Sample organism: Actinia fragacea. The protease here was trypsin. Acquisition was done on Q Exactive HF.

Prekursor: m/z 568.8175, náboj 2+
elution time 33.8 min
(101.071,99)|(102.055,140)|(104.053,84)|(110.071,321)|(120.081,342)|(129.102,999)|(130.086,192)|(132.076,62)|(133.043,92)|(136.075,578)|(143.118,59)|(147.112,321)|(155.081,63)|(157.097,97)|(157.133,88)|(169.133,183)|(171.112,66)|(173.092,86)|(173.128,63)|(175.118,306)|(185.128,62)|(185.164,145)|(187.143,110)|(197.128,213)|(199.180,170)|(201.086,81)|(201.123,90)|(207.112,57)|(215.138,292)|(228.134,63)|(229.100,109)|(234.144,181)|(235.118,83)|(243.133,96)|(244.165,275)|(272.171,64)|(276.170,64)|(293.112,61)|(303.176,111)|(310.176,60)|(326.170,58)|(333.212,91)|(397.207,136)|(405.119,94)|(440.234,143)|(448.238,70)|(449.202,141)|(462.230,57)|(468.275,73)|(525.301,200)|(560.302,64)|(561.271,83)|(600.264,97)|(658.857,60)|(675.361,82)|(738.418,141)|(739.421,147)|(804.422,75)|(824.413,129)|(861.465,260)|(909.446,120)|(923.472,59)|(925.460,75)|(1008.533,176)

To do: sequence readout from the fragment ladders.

Charge 2+ and m/z 568.8175 put the neutral mass of the precursor at 1135.620 Da.

y-ion ladder, read starting at the C-terminus, from H2O plus a proton (19.018):
y1 147.112: +128.094 = K
y2 234.144: +87.032 = S
y3 333.212: +99.068 = V
y4 448.238: +115.026 = D
y6 675.361: +227.123 = perhaps A + R, or L/I + N, or Q + V (order unknown)
y8 861.465: +186.104 = perhaps S + V (order unknown)
y9 1008.533: +147.068 = F
Taking the last y ion from MH+ leaves 128.09 = K

Stepping through the b ions from the N-terminus, beginning from a proton (1.007):
b2 276.170: +275.163 = perhaps F + K (order unknown)
b 804.422: +528.252 = a stretch that the mass alone does not identify
Delta mass, final b ion to full peptide (MH+ minus water): 314.20 = a stretch that the mass alone does not identify

That gives KF<186.104><227.123>DVSK; these steps do not settle the rest.

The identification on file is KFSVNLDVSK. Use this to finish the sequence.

186.104 Da is SV, whose residues add up to 186.100.
227.123 Da is NL, whose residues add up to 227.127.
The peptide's calculated mass is 1135.624 Da.

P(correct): 0.99
Annotation: 120.081 [imm(F)], 129.102 [y1-H2O], 130.086 [y1-NH3], 147.112 [y1], 234.144 [y2], 276.170 [b2], 333.212 [y3], 448.238 [y4], 560.302 [p-NH3^2], 675.361 [y6], 804.422 [b7], 861.465 [y8], 1008.533 [y9]